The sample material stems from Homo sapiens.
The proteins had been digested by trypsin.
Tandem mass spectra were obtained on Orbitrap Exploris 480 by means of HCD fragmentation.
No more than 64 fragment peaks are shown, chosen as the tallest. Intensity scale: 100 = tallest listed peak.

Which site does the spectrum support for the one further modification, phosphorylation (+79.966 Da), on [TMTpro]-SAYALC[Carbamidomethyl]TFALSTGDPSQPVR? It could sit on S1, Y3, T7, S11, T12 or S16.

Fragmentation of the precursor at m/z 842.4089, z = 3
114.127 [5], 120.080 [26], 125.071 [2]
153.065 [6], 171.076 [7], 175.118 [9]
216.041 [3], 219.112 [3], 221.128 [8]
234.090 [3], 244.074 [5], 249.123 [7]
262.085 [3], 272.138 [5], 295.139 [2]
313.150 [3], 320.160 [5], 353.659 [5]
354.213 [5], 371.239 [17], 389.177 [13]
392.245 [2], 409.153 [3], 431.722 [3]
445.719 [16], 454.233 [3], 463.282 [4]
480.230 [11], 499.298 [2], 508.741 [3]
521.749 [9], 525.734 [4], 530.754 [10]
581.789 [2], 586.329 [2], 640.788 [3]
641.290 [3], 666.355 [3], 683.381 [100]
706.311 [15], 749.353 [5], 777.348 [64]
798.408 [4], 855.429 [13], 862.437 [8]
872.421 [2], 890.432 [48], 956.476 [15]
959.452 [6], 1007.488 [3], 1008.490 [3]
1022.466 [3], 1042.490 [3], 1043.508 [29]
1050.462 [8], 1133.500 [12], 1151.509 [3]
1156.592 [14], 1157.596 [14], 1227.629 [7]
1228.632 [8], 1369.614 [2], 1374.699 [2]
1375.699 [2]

Site assignment: Y3 ([TMTpro]-SAY[Phospho]ALC[Carbamidomethyl]TFALSTGDPSQPVR). A fit to b1 at 392.245 and b2 at 463.282 is obtained with Y3 and not with S1. Ion(s) b3 at 706.311, b4 at 777.348 and b5 at 890.432: match for Y3, no match for T7. A fit to b4 at 777.348, b5 at 890.432 and y10 at 1043.508 is obtained with Y3 and not with S11.

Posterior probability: 0.99
Peaks accounted for: 683.381: y6, 777.348: b4, 890.432: b5, 1043.508: y10, 120.080: imm F, 371.239: y3, 956.476: y9, 706.311: b3, 1157.596: y11 M+1, 1156.592: y11, 855.429: y8, 1133.500: b7-H2O, 175.118: y1, 1050.462: b6, 862.437: a5, 1228.632: y12 M+1, 221.128: internal-TF-CO, 249.123: internal-TF, 1227.629: y12, 320.160: internal-TFA, 354.213: y3-NH3, 244.074: internal-C[Carbamidomethyl]T-H2O, 749.353: a4, 798.408: y7, 463.282: b2, 666.355: y6-NH3, 262.085: internal-C[Carbamidomethyl]T, 216.041: imm Y(ph), 409.153: internal-C[Carbamidomethyl]TF, 313.150: internal-PSQ, 219.112: internal-FA, 234.090: internal-C[Carbamidomethyl]T-CO, 1022.466: a6, 1151.509: b7, 392.245: b1, 295.139: internal-PSQ-H2O, 1375.699: y13 M+1, 1374.699: y13, 499.298: y4, 872.421: b5-H2O, 1369.614: b9, 586.329: y5